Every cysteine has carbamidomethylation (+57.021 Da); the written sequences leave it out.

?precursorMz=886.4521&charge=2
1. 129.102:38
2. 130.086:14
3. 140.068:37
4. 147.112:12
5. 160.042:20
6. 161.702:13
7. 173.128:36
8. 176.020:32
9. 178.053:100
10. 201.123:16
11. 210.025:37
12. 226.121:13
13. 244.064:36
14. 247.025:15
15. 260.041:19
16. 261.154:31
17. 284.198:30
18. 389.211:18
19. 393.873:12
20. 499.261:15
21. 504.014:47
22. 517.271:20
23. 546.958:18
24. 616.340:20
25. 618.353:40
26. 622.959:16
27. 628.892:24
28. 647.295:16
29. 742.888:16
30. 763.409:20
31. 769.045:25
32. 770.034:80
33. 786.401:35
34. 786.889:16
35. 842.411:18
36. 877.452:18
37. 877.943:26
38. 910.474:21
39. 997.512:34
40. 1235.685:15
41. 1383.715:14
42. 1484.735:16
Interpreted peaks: y1-H2O (129.10), y1-NH3 (130.09), y1 (147.11), a2 (173.13), b2 (201.12), y2 (261.15), y3 (389.21), y8^2 (499.26), y4 (517.27), y5 (616.34), b7 (647.30), y13^2 (742.89), y6 (763.41), y14^2 (786.40), precursor-H2O^2 (877.45), precursor-NH3^2 (877.94), y7 (910.47), y8 (997.51), b13 (1383.72), y13 (1484.74)
Candidate peptides:
1. SLSTGNSKSFFVQQNK (confidence 99%)
Molecular formula: C77H122N22O26; Share of listed intensity explained: 40%; Backbone bonds with an ion: 11 of 15; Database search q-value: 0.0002; Protein: Large ribosomal subunit protein bL32c (rpl32, P61847); Taxon: Arabidopsis thaliana; Precursor neutral mass: 1770.890 Da; Order not fixed by the main ion series: S1-L2, T4-S7

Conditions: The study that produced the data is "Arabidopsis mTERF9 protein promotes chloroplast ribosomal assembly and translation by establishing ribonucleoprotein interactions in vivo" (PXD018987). The sample was sourced from Arabidopsis thaliana. Protease: trypsin. Acquisition instrument: Q Exactive.